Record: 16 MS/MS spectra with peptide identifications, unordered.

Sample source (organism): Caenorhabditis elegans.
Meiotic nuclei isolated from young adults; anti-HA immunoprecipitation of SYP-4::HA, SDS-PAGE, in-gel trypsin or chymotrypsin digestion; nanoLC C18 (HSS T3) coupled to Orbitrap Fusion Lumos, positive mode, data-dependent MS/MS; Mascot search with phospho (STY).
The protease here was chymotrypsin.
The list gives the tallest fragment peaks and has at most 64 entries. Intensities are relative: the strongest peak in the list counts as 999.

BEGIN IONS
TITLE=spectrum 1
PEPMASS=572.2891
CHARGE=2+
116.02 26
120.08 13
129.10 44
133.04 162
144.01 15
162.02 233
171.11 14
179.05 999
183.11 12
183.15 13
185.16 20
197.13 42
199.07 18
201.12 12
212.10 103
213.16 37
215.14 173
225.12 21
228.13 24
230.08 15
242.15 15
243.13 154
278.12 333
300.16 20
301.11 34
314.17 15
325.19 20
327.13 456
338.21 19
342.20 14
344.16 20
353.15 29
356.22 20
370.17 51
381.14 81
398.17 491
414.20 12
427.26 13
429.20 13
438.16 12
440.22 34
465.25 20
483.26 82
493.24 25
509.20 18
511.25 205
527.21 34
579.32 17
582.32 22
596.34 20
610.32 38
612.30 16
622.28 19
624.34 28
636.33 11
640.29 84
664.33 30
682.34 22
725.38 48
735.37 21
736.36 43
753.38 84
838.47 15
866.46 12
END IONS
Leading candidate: ELLPNDAIVC[Carbamidomethyl] 99%
Fragment assignments: imm. C(cam) at 133.04, y1 at 179.05, internal-IV-CO at 185.16, internal-PN at 212.10, internal-IV at 213.16, a2 at 215.14, b2-H2O at 225.12, internal-ND at 230.08, b2 at 243.13, y2 at 278.12, internal-DAI at 300.16, internal-NDA at 301.11, internal-LPN at 325.19, internal-PND at 327.13, b3-H2O at 338.21, b3 at 356.22, internal-PNDA at 398.17, internal-NDAI at 414.20, internal-LPND at 440.22, internal-PNDAI at 511.25, internal-PNDAIV at 610.32, b6-H2O at 664.33, b6 at 682.34, a7 at 725.38, b7-H2O at 735.37, b7-NH3 at 736.36, b7 at 753.38, a8 at 838.47, b8 at 866.46

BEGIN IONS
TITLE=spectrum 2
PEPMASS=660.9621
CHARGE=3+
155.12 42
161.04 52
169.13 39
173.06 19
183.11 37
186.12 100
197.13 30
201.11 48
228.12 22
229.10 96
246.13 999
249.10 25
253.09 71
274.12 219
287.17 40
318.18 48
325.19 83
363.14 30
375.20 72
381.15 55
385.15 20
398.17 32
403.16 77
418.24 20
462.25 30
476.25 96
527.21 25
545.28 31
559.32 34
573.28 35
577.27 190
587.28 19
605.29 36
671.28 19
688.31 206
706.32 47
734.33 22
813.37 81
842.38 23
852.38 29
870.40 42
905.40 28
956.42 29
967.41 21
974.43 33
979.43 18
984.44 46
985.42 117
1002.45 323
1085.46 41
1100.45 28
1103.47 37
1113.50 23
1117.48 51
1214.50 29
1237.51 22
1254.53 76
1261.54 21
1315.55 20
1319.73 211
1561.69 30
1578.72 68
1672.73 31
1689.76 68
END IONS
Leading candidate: C[Carbamidomethyl]IEPVQHDPGNEETGKGN 99%
Fragment assignments: internal-PV-CO at 169.13, y2-NH3 at 173.06, internal-GK at 186.12, internal-PV at 197.13, a2 at 246.13, internal-HD at 253.09, b2 at 274.12, internal-TGK at 287.17, y3 at 318.18, internal-PVQ at 325.19, y4 at 375.20, internal-QHD at 381.15, b3-H2O at 385.15, internal-PGNE at 398.17, b3 at 403.16, internal-PVQH at 462.25, y5 at 476.25, internal-PGNEE at 527.21, internal-PVQHD at 577.27, y6-H2O at 587.28, y6 at 605.29, y7 at 734.33, y9 at 905.40, b8 at 979.43, y10-H2O at 984.44, y10-NH3 at 985.42, y10 at 1002.45, y11-NH3 at 1100.45, y11 at 1117.48, y12-NH3 at 1237.51, y12 at 1254.53, y15-NH3 at 1561.69, y15 at 1578.72, y16-H2O at 1689.76

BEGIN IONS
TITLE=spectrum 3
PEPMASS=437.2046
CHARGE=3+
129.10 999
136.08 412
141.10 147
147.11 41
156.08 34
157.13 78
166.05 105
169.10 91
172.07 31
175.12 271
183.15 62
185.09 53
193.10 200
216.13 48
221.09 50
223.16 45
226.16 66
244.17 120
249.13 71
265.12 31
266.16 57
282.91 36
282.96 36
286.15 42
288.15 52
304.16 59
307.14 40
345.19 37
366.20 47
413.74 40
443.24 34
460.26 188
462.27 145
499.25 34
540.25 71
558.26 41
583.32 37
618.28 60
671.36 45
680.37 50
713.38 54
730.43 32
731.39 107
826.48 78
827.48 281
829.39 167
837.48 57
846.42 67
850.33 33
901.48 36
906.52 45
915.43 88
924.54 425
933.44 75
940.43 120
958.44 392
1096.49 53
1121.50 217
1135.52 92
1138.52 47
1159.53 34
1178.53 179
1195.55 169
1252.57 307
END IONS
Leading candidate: GGGYEDRDRER 90%
Fragment assignments: imm. Y at 136.08, b3 at 172.07, y1 at 175.12, internal-GY-CO at 193.10, internal-GY at 221.09, y2-H2O at 286.15, y4(2+) at 288.15, y2 at 304.16, y5(2+) at 366.20, y3-NH3 at 443.24, y3 at 460.26, y4-NH3 at 558.26, y10-NH3(2+) at 618.28, y5-H2O at 713.38, y5 at 731.39, y6-NH3 at 829.39, y6 at 846.42, b8 at 850.33, y7-NH3 at 958.44, y8-NH3 at 1121.50, y8 at 1138.52, y9-NH3 at 1178.53, y9 at 1195.55, y10 at 1252.57

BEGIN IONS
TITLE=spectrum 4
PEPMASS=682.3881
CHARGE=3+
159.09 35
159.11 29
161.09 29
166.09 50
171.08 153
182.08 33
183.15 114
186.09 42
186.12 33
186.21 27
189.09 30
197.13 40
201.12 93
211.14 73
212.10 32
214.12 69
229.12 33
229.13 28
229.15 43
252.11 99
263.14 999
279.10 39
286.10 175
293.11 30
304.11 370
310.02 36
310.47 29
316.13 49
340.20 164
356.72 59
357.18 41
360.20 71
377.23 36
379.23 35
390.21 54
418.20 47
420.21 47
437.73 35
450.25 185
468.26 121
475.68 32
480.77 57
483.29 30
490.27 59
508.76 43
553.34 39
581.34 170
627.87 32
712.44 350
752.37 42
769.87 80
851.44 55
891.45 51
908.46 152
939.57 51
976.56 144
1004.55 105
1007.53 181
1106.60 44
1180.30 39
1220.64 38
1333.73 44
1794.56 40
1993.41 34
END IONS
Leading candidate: NHKGDISVGVVNLPGGKQIL 90%
Fragment assignments: b2 at 252.11, y7(2+) at 356.72, y7 at 712.44, b7 at 752.37, b8 at 851.44, b9 at 908.46, y9 at 939.57, b10 at 1007.53, b11 at 1106.60, b12 at 1220.64, b13 at 1333.73

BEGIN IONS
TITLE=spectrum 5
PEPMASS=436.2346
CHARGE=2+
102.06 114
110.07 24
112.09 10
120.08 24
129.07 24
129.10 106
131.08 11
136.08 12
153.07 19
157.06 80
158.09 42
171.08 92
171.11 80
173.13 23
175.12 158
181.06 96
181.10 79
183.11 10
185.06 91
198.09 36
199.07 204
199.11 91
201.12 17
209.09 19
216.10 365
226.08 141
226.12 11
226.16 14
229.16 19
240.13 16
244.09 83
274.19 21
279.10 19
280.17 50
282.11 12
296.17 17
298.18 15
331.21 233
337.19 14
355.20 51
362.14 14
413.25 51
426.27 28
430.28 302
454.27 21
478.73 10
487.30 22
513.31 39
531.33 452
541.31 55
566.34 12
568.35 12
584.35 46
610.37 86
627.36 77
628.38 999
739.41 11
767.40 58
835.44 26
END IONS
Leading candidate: NEPTVGVR 99%
Fragment assignments: imm. E at 102.06, imm. R-NH3 at 112.09, y1-NH3 at 158.09, internal-PT-CO at 171.11, internal-TV-CO at 173.13, y1 at 175.12, internal-PT-H2O at 181.10, internal-TV-H2O at 183.11, internal-PT at 199.11, internal-TV at 201.12, a2 at 216.10, b2-H2O at 226.08, b2 at 244.09, y2 at 274.19, internal-PTV-H2O at 280.17, internal-PTV at 298.18, y3 at 331.21, internal-PTVG at 355.20, y4-NH3 at 413.25, y4 at 430.28, internal-PTVGV at 454.27, y5-H2O at 513.31, y5 at 531.33, y6-H2O at 610.37, y6 at 628.38, y7-H2O at 739.41

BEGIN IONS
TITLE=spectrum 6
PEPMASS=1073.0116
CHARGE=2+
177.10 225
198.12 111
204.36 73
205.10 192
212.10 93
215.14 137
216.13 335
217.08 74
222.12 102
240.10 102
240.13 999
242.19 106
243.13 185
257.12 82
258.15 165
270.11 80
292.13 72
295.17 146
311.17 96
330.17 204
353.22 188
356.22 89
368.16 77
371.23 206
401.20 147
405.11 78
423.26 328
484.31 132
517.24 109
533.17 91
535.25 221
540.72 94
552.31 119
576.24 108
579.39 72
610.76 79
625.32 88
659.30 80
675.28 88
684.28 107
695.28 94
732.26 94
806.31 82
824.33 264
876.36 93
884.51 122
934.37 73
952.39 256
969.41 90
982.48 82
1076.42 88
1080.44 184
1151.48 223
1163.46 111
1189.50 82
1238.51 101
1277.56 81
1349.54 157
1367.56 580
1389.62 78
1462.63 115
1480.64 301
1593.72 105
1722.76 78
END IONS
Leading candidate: GFSKDC[Carbamidomethyl]EQQASEIIEKLY 99%
Fragment assignments: a2 at 177.10, internal-SK-H2O at 198.12, b2 at 205.10, internal-EI-CO at 215.14, internal-SK at 216.13, internal-SE at 217.08, internal-EK-H2O at 240.13, internal-KL at 242.19, internal-EI at 243.13, internal-QQ at 257.12, internal-EK at 258.15, b3 at 292.13, y2 at 295.17, internal-SEI at 330.17, internal-IEK-H2O at 353.22, internal-EII at 356.22, internal-IEK at 371.23, internal-ASEI at 401.20, internal-DC[Carbamidomethyl]E at 405.11, y3 at 423.26, internal-IIEK at 484.31, b5-H2O at 517.24, internal-DC[Carbamidomethyl]EQ at 533.17, b5 at 535.25, b9(2+) at 540.72, y4 at 552.31, b10(2+) at 576.24, b11-H2O(2+) at 610.76, b12-H2O(2+) at 675.28, b12(2+) at 684.28, b6 at 695.28, b7-H2O at 806.31, b7 at 824.33, b8-H2O at 934.37, b8 at 952.39, b17(2+) at 982.48, b9 at 1080.44, b10 at 1151.48, b11 at 1238.51, b12-H2O at 1349.54, b12 at 1367.56, b13-H2O at 1462.63, b13 at 1480.64, b14 at 1593.72, b15 at 1722.76

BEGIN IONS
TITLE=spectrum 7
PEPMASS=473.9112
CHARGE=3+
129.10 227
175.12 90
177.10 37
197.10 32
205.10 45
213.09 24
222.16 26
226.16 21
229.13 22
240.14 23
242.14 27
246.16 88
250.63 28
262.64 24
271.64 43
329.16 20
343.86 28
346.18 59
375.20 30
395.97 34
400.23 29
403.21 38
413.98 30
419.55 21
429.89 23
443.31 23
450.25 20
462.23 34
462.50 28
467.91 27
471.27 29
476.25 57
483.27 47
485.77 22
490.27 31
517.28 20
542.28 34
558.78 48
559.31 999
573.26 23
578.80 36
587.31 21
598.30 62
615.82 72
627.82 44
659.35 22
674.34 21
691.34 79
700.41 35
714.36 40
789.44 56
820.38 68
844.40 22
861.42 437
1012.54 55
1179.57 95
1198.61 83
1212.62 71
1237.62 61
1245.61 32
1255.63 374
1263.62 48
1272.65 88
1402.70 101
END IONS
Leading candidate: FGGEARKDGRGNR 99%
Fragment assignments: y1 at 175.12, a2 at 177.10, b2 at 205.10, y5-NH3(2+) at 271.64, y3-NH3 at 329.16, y3 at 346.18, internal-RKD at 400.23, prec-H2O(3+) at 467.91, internal-ARKD at 471.27, y5-NH3 at 542.28, y5 at 559.31, y12-H2O(2+) at 627.82, y6 at 674.34, b8-NH3 at 844.40, b8 at 861.42, y9-NH3 at 1012.54, y11-NH3 at 1198.61, b12 at 1245.61, y12-NH3 at 1255.63, y12 at 1272.65

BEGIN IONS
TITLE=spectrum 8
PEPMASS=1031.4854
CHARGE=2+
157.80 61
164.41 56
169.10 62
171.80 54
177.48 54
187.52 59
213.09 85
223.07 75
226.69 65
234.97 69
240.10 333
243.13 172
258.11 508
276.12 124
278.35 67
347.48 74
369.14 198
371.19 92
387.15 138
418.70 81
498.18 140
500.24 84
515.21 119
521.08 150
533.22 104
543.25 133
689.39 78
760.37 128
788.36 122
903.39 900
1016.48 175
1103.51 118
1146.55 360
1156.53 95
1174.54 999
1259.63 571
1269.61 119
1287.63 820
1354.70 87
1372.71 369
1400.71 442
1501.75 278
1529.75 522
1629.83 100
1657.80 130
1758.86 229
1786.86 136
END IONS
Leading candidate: EIMREEDISAILEQEEQ 99%
Fragment assignments: b2 at 243.13, y2-H2O at 258.11, y2 at 276.12, internal-LEQ at 371.19, y3-H2O at 387.15, internal-LEQE at 500.24, y4-H2O at 515.21, y4 at 533.22, b9-H2O(2+) at 543.25, a6 at 760.37, b6 at 788.36, b7 at 903.39, b8 at 1016.48, b9 at 1103.51, a10 at 1146.55, b10-H2O at 1156.53, b10 at 1174.54, a11 at 1259.63, b11-H2O at 1269.61, b11 at 1287.63, a12 at 1372.71, b12 at 1400.71, a13 at 1501.75, b13 at 1529.75, a14 at 1629.83, b14 at 1657.80, a15 at 1758.86, b15 at 1786.86

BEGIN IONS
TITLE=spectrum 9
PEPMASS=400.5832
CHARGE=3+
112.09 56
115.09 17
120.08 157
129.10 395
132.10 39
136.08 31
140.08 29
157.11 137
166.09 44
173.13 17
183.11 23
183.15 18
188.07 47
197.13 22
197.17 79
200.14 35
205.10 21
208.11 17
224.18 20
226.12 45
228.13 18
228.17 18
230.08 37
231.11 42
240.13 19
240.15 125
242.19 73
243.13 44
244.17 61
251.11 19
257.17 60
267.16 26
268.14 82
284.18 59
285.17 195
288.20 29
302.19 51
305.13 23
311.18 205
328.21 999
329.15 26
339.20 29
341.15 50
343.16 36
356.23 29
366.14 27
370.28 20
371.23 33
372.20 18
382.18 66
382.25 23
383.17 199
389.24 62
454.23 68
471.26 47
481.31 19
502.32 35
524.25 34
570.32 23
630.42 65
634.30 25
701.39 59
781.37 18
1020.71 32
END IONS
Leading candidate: KINDVKLKEL 90%
Fragment assignments: y1 at 132.10, b2-H2O at 224.18, b2 at 242.19, y2-H2O at 243.13, b3-NH3 at 339.20, b3 at 356.23, y3-H2O at 371.23, y3 at 389.24, b4-NH3 at 454.23, b4 at 471.26, y4 at 502.32, b5 at 570.32, y5 at 630.42

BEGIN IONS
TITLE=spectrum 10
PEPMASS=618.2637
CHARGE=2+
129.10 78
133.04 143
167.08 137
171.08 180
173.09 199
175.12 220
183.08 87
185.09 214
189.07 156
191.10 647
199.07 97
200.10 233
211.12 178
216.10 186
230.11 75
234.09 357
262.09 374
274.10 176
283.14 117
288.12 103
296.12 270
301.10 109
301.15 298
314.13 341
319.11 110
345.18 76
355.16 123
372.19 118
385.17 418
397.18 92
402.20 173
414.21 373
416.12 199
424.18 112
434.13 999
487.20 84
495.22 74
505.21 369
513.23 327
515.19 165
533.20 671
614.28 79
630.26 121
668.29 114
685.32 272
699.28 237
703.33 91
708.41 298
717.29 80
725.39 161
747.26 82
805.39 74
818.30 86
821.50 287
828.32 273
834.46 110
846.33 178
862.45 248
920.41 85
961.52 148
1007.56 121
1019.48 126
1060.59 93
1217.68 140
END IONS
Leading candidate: C[Carbamidomethyl]TGDVPSEAQTA 99%
Fragment assignments: a1 at 133.04, internal-PS-H2O at 167.08, y2-H2O at 173.09, internal-PS at 185.09, y2 at 191.10, internal-AQ at 200.10, internal-QT at 230.11, a2 at 234.09, b2 at 262.09, internal-TGD at 274.10, internal-SEA at 288.12, internal-PSE-H2O at 296.12, b3-H2O at 301.10, y3-H2O at 301.15, internal-PSE at 314.13, b3 at 319.11, y4-H2O at 372.19, internal-PSEA at 385.17, b4-H2O at 416.12, b4 at 434.13, a5 at 505.21, internal-PSEAQ at 513.23, b5-H2O at 515.19, b5 at 533.20, internal-PSEAQT at 614.28, b6 at 630.26, y7-H2O at 685.32, b7-H2O at 699.28, y7 at 703.33, b7 at 717.29, b8-H2O at 828.32, b8 at 846.33

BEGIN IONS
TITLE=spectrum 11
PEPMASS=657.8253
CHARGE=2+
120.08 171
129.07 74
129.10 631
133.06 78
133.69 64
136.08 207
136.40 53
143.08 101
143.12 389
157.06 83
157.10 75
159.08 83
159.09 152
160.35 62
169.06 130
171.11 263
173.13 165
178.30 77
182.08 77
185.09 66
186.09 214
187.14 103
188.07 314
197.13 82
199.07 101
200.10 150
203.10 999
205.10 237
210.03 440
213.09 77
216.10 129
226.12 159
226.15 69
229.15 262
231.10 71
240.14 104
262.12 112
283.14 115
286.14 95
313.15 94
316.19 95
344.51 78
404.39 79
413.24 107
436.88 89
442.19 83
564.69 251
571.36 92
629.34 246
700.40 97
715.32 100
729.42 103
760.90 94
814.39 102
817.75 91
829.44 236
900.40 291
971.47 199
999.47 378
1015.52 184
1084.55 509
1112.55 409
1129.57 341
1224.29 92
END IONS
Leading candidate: GQNWEERVLPS 99%
Fragment assignments: imm. W at 159.09, b2-NH3 at 169.06, y2-H2O at 185.09, b2 at 186.09, y2 at 203.10, y3 at 316.19, b7-NH3(2+) at 442.19, y5 at 571.36, y6 at 700.40, y7 at 829.44, b7 at 900.40, a8 at 971.47, b8 at 999.47, y8 at 1015.52, a9 at 1084.55, b9 at 1112.55, y9 at 1129.57

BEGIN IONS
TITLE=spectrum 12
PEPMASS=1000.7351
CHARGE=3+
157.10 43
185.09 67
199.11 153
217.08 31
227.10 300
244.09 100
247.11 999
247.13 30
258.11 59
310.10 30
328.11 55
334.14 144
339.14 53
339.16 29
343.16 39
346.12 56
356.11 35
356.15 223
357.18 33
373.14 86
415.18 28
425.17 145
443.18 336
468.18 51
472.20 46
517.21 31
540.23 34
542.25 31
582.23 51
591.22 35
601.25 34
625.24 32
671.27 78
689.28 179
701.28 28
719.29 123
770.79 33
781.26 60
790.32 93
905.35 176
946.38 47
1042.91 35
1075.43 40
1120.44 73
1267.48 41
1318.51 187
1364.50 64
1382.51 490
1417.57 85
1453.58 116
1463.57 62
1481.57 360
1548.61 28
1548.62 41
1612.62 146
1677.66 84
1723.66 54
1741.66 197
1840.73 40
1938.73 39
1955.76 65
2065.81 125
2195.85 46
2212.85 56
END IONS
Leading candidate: SNHENHADQSM[Oxidation]DVMEVDQEVPEESPM 99%
Fragment assignments: internal-SP-CO at 157.10, internal-SP at 185.09, internal-PE-CO at 199.11, internal-ES at 217.08, internal-PE at 227.10, internal-EN at 244.09, y2 at 247.11, internal-QE at 258.11, internal-EES-H2O at 328.11, y3 at 334.14, b3 at 339.14, internal-QEV-H2O at 339.16, internal-VDQ at 343.16, internal-EES at 346.12, internal-PEE at 356.15, internal-QEV at 357.18, internal-DQE at 373.14, internal-PEES at 443.18, b4 at 468.18, internal-EVDQ at 472.20, b9(2+) at 517.21, internal-PEESP at 540.23, b5 at 582.23, b11-H2O(2+) at 625.24, y6-H2O at 671.27, y6 at 689.28, b6-H2O at 701.28, b6 at 719.29, b7 at 790.32, b8 at 905.35, b10 at 1120.44, b11 at 1267.48, b12-CH4SO at 1318.51, b12-H2O at 1364.50, b12 at 1382.51, b25-NH3(2+) at 1417.57, a13 at 1453.58, b13-H2O at 1463.57, b13 at 1481.57, b14-CH4SO at 1548.62, b14 at 1612.62, b15-CH4SO at 1677.66, b15-H2O at 1723.66, b15 at 1741.66, b16 at 1840.73, b17-NH3 at 1938.73, b17 at 1955.76, b18-H2O at 2065.81, b19 at 2212.85

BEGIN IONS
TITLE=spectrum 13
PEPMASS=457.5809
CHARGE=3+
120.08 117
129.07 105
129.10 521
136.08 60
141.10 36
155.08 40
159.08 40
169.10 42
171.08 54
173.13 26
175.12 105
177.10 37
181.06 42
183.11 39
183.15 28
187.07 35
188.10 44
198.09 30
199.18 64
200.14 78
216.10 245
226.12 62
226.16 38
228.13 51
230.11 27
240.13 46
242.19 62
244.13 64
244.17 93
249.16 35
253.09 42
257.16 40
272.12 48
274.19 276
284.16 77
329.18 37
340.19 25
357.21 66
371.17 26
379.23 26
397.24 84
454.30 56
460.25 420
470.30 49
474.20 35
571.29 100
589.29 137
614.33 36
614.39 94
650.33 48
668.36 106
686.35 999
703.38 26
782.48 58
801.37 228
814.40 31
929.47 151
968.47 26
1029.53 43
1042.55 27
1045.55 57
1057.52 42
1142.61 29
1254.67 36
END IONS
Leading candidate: TNLLKDPEGEVR 99%
Fragment assignments: internal-EG-CO at 159.08, y1 at 175.12, internal-EG at 187.07, a2 at 188.10, b2-H2O at 198.09, internal-NL-CO at 200.14, b2 at 216.10, internal-NL at 228.13, internal-LK at 242.19, internal-KD at 244.13, y2-NH3 at 257.16, y2 at 274.19, b3 at 329.18, internal-LKD at 357.21, y4 at 460.25, internal-LLKD at 470.30, y5-H2O at 571.29, y5 at 589.29, b6-NH3 at 668.36, y6 at 686.35, y7 at 801.37, y8 at 929.47, y9 at 1042.55

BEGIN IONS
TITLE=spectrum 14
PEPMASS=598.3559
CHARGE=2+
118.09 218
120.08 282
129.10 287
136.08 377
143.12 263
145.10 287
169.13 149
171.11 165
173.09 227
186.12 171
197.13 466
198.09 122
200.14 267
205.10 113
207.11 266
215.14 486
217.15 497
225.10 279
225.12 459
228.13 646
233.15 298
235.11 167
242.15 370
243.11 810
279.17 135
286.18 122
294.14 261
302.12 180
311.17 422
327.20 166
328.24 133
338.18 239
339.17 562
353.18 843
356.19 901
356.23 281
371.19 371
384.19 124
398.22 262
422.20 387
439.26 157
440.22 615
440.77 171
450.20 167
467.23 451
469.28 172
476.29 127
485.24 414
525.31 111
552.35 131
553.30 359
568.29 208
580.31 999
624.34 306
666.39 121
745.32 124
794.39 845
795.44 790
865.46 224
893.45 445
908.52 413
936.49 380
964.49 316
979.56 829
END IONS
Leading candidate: GKGLPVNEIAVV 99%
Fragment assignments: y1 at 118.09, b2 at 186.12, y2 at 217.15, a4 at 328.24, b4 at 356.23, b8(2+) at 398.22, b6 at 552.35, b7 at 666.39, b8 at 795.44, b9 at 908.52, b10 at 979.56

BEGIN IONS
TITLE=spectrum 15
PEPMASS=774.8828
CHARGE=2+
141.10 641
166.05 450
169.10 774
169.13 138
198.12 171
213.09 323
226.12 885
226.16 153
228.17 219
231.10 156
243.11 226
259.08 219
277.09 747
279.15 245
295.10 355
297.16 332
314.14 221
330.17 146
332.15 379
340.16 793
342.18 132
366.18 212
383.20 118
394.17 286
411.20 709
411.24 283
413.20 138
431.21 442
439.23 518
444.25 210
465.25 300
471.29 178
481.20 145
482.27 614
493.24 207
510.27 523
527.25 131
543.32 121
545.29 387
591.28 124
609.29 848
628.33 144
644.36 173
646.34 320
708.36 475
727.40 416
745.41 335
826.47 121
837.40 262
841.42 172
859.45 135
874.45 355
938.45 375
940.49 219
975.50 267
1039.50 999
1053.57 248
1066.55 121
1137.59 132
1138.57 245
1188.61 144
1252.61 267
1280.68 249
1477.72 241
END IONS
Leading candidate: APQNVTTEVKSVEM[Oxidation] 99%
Fragment assignments: a2 at 141.10, y1 at 166.05, b2 at 169.10, internal-PQ-CO at 198.12, internal-PQ at 226.12, internal-VK at 228.17, y2-CH4SO at 231.10, internal-QN at 243.11, y2-H2O at 277.09, b3-H2O at 279.15, y2 at 295.10, b3 at 297.16, internal-TTE-H2O at 314.14, y3-CH4SO at 330.17, internal-TTE at 332.15, internal-PQN at 340.16, internal-QNV at 342.18, a4 at 383.20, b4 at 411.20, internal-VTTE at 431.21, internal-PQNV at 439.23, internal-EVKS at 444.25, y4 at 481.20, a5 at 482.27, b5-NH3 at 493.24, b5 at 510.27, y5-CH4SO at 545.29, y5-H2O at 591.28, y5 at 609.29, y6-CH4SO at 644.36, y6 at 708.36, y7 at 837.40, y8-CH4SO at 874.45, y8 at 938.45, y9-CH4SO at 975.50, y9 at 1039.50, b11-H2O at 1137.59, y10 at 1138.57, y11-CH4SO at 1188.61, y11 at 1252.61, y13 at 1477.72

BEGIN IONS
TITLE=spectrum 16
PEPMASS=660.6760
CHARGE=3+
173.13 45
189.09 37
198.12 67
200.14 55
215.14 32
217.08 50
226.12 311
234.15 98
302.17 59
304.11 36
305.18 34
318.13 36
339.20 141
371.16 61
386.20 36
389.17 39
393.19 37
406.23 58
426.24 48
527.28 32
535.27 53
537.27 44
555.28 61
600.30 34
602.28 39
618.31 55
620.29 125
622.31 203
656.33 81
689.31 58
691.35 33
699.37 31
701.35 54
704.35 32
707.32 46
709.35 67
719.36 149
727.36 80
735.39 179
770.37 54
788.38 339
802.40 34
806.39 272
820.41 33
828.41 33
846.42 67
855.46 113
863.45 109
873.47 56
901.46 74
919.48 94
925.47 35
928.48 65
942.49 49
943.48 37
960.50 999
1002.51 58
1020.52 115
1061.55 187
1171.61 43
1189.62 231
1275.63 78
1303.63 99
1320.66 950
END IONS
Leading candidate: TSKSSEVSITPQISETAKS 99%
Fragment assignments: b2 at 189.09, internal-PQ-CO at 198.12, internal-AK at 200.14, internal-IT at 215.14, internal-SE at 217.08, internal-PQ at 226.12, y2 at 234.15, internal-SIT at 302.17, internal-SSE at 304.11, y3 at 305.18, internal-SET at 318.13, internal-PQI at 339.20, b4-H2O at 386.20, internal-SETA at 389.17, y4 at 406.23, internal-PQIS at 426.24, y5 at 535.27, internal-PQISE at 555.28, b6-H2O at 602.28, b6 at 620.29, y6 at 622.31, internal-PQISET at 656.33, b7-H2O at 701.35, b7 at 719.36, y7 at 735.39, b8-H2O at 788.38, b8 at 806.39, y8-NH3 at 846.42, y8 at 863.45, b9-H2O at 901.46, b9 at 919.48, y9-H2O at 942.49, y9-NH3 at 943.48, y9 at 960.50, b10-H2O at 1002.51, b10 at 1020.52, y10 at 1061.55